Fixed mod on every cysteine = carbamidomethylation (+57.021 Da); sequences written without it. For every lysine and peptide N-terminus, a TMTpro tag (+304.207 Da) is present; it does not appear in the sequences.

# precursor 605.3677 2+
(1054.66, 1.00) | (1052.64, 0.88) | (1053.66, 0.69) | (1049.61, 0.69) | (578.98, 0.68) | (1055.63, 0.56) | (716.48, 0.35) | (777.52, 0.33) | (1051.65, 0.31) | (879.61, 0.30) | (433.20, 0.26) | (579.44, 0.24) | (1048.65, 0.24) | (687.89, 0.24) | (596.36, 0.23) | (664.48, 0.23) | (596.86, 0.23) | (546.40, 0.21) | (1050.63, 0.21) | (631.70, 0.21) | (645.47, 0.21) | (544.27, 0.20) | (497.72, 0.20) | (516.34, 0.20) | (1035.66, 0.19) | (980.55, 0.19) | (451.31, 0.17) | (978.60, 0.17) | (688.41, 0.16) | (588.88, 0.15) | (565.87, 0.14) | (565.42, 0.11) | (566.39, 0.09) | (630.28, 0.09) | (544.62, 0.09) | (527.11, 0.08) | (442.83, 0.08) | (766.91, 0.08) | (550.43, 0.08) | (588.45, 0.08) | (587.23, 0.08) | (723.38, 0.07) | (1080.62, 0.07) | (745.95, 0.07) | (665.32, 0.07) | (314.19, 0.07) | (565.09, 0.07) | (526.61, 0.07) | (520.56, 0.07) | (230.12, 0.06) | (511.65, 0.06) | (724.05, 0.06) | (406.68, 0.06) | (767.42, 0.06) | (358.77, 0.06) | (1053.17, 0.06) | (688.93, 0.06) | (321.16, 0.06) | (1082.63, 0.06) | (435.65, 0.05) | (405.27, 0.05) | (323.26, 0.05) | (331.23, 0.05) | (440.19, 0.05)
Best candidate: QLVAYVGR [very strong, 99%]
Molecular formula: C49[13C]7H93N13[15N]2O14
Calculated monoisotopic mass: 1208.7202 Da
Order taken from the database: none
Interpreted peaks:
(1054.66, 1.00) = n/a | (1052.64, 0.88) = n/a | (1053.66, 0.69) = n/a | (1049.61, 0.69) = n/a | (578.98, 0.68) = n/a | (1055.63, 0.56) = n/a | (716.48, 0.35) = b4 | (777.52, 0.33) = y7 | (1051.65, 0.31) = n/a | (879.61, 0.30) = b5 | (433.20, 0.26) = b1 | (579.44, 0.24) = n/a | (1048.65, 0.24) = n/a | (687.89, 0.24) = n/a | (596.36, 0.23) = precursor-H2O 2+ | (664.48, 0.23) = y6 | (596.86, 0.23) = n/a | (546.40, 0.21) = b2 | (1050.63, 0.21) = n/a | (631.70, 0.21) = n/a | (645.47, 0.21) = b3 | (544.27, 0.20) = n/a | (497.72, 0.20) = n/a | (516.34, 0.20) = n/a | (1035.66, 0.19) = b7 | (980.55, 0.19) = n/a | (451.31, 0.17) = n/a | (978.60, 0.17) = b6 | (688.41, 0.16) = n/a | (588.88, 0.15) = n/a | (565.87, 0.14) = n/a | (565.42, 0.11) = y5 | (566.39, 0.09) = n/a | (630.28, 0.09) = n/a | (544.62, 0.09) = n/a | (527.11, 0.08) = n/a | (442.83, 0.08) = n/a | (766.91, 0.08) = n/a | (550.43, 0.08) = n/a | (588.45, 0.08) = n/a | (587.23, 0.08) = n/a | (723.38, 0.07) = n/a | (1080.62, 0.07) = n/a | (745.95, 0.07) = n/a | (665.32, 0.07) = y6 isotope | (314.19, 0.07) = y3-NH3 | (565.09, 0.07) = n/a | (526.61, 0.07) = n/a | (520.56, 0.07) = n/a | (230.12, 0.06) = n/a | (511.65, 0.06) = n/a | (724.05, 0.06) = n/a | (406.68, 0.06) = n/a | (767.42, 0.06) = n/a | (358.77, 0.06) = n/a | (1053.17, 0.06) = n/a | (688.93, 0.06) = n/a | (321.16, 0.06) = n/a | (1082.63, 0.06) = n/a | (435.65, 0.05) = n/a | (405.27, 0.05) = a1 | (323.26, 0.05) = n/a | (331.23, 0.05) = y3 | (440.19, 0.05) = n/a

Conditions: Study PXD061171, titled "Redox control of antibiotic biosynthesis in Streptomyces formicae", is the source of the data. Organism: Streptomyces formicae. Sample details: material: whole-cell biomass; medium: SFM agar; time: 5 days growth. The protease here was trypsin. Run on Orbitrap Eclipse, fragmented with CID. MS2 resolution: low (0.5 m/z tolerance).